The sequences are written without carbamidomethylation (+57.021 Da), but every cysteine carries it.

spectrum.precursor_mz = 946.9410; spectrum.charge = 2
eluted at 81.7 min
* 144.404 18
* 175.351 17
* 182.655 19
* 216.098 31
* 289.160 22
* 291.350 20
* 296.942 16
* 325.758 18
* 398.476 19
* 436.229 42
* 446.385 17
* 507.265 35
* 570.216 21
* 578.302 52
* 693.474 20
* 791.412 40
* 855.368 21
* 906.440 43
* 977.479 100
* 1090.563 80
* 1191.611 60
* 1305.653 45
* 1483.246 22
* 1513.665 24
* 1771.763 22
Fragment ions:
ion	m/z
b3	216.098
y2	289.160
y3	436.229
y4	507.265
b6-H2O	570.216
y5	578.302
y7	791.412
y8	906.440
y9	977.479
y10	1090.563
y11	1191.611
y12	1305.653
Peptide: SGADEQNTLADNVAAFNR (prob. 0.99)
Molecular formula: C77H121N25O31
Calculated monoisotopic mass: 1891.8660 Da
Precursor error: +0.7 ppm
Explained intensity: 69%
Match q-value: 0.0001
Protein match: (S)-2-hydroxy-acid oxidase (hao1, A0A671VAE1)
Species: Sparus aurata

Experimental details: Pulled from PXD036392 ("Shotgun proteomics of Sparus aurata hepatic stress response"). The sample is from Sparus aurata. Recorded for this sample: material: liver; trial: net handling; time: 45 days. Enzyme used for proteolysis: trypsin. Instrument used: Q Exactive.